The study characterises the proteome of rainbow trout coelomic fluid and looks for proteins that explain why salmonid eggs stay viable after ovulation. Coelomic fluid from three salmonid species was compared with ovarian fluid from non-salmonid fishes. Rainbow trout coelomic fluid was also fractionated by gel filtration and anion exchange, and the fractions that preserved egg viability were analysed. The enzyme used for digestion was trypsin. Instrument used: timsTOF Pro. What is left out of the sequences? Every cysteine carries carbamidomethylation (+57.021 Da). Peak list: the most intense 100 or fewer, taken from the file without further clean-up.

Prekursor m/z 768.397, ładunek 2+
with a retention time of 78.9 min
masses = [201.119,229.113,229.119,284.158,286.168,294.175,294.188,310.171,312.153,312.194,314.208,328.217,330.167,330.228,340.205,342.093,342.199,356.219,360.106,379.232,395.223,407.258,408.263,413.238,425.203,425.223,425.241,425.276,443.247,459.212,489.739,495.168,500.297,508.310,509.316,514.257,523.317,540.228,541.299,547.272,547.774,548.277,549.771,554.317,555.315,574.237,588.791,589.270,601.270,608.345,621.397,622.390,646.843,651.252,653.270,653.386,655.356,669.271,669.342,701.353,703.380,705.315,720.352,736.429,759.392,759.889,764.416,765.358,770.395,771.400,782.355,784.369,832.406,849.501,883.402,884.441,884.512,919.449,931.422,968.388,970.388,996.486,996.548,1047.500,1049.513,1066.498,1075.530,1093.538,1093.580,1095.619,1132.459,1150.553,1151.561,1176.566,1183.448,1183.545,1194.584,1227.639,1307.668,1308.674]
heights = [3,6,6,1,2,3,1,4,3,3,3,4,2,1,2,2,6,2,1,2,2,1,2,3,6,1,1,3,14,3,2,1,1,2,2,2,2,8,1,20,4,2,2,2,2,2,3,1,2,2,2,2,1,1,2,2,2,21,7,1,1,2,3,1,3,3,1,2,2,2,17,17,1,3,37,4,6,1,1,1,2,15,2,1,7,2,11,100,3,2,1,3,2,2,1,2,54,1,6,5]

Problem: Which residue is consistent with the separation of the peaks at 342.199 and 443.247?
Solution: A gap of 101.048 fits threonine (T), residue mass 101.048.

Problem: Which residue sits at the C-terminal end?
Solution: Lysine [K].

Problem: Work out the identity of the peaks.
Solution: 425.203 -> y3, 540.228 -> y4, 669.271 -> y5, 782.355 -> y6, 883.402 -> y7, 996.486 -> y8, 1093.538 -> y9, 547.272 -> y9^2+, 1194.584 -> y10, 1307.668 -> y11, 229.119 -> b2, 342.199 -> b3, 443.247 -> b4, 653.386 -> b6, 489.739 -> y8-H2O^2+, 1075.530 -> y9-H2O, 1176.566 -> y10-H2O, 588.791 -> y10-H2O^2+, 425.241 -> b4-H2O, 849.501 -> b8-H2O, 1093.580 -> b10-H2O, 314.208 -> a3, 759.392 -> prec-H2O^2+, 413.238 -> internal-TPLT, 425.276 -> internal-LITP, 554.317 -> internal-PLTLE, 669.342 -> internal-PLTLED, 547.774 -> y9^2+ iso1, 548.277 -> y9^2+ iso2, 759.889 -> prec-H2O^2+ iso1, 1308.674 -> y11 iso1

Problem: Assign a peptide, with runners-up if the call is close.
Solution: DLITPLTLEDDYK (high)

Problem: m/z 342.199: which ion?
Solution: It is b3 at m/z 342.199: the first 3 residues (DLI), charge 1+.

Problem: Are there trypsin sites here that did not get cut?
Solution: No, none.